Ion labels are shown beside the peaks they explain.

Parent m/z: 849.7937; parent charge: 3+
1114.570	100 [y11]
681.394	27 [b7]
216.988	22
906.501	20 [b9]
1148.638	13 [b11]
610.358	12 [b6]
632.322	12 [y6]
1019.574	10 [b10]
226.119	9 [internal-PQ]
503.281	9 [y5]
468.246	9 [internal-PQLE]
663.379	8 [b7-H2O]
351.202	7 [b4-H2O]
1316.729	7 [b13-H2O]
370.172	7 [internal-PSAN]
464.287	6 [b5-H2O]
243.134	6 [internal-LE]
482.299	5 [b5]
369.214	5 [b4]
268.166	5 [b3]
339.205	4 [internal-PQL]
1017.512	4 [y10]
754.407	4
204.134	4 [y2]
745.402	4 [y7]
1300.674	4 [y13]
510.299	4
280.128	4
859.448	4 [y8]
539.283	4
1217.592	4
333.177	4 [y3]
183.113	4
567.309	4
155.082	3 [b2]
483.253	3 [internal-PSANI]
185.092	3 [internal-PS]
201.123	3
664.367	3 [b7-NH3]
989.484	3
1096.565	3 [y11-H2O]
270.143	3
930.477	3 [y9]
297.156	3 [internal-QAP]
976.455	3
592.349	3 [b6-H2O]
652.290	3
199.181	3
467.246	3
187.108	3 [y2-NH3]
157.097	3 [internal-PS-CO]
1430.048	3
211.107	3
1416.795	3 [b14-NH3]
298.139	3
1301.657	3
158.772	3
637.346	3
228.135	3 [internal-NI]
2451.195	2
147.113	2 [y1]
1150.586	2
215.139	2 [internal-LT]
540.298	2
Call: PGLTIQAPQLEVSVPSANIEGLEGK 99%
Modified residues: none | Chemical formula: C112H187N29O38 | Explained intensity: 79% | Cleavages seen: 20 of 24 | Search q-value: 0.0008 | Source protein: Neuroblast differentiation-associated protein AHNAK (AHNAK, Q09666) | Protein positions: 345-369 | Order taken from the database: P1-G2, P8-Q9, S13-V14, G21-L22

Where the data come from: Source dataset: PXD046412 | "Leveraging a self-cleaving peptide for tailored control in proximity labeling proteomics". The sample under study is from Homo sapiens. Conditions of this sample: material: cells; extract: streptavidin pull-down of biotinylated proteins. The proteins underwent trypsin digestion. Mass spectrometer: Q Exactive HF. Charge deconvolution was applied to those fragments whose charge was readable.